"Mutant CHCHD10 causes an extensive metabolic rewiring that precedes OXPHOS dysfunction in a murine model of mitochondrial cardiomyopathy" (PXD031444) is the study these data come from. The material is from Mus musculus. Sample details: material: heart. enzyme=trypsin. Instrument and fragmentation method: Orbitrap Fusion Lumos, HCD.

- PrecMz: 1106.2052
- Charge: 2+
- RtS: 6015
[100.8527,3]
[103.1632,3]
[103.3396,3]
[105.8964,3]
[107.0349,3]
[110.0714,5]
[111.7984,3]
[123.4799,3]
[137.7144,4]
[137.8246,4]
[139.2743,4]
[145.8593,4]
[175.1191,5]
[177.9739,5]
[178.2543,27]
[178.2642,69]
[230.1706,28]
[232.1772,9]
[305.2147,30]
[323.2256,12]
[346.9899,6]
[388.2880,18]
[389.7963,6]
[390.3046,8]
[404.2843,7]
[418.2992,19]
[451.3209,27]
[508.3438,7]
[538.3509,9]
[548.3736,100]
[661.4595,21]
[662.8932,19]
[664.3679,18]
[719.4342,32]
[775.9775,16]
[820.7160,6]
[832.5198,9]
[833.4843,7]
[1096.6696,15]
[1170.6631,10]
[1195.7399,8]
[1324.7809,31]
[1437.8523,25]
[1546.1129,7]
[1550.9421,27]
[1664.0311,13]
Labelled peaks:
451.32 y1 +K(+304.21)
548.37 y2 +P
661.46 y3 +L
418.30 b1 +(+304.21)-L
664.37 b3 +MD
1096.67 b4 +K(+304.21)
1195.74 b5 +V
1324.78 b6 +E
662.89 b6^2
1437.85 b7 +L
719.43 b7^2
1550.94 b8 +L
775.98 b8^2
1664.03 b9 +L
832.52 b9^2
390.30 a1
305.21 intact tag
Plausible peptides:
1. (+304.21)-LMDK(+304.21)VELLLPK(+304.21) | near certain
Elemental formula: C84[13C]21H182N16[15N]6O25S
Monoisotopic mass: 2210.3894 Da
Bond coverage: 9 of 10
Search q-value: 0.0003
Protein match: Mitochondrial pyruvate carrier 2 (Mpc2, Q9D023)
Position in protein: 16-26
Organism: Mus musculus
Residues the ladder does not order: M2-D3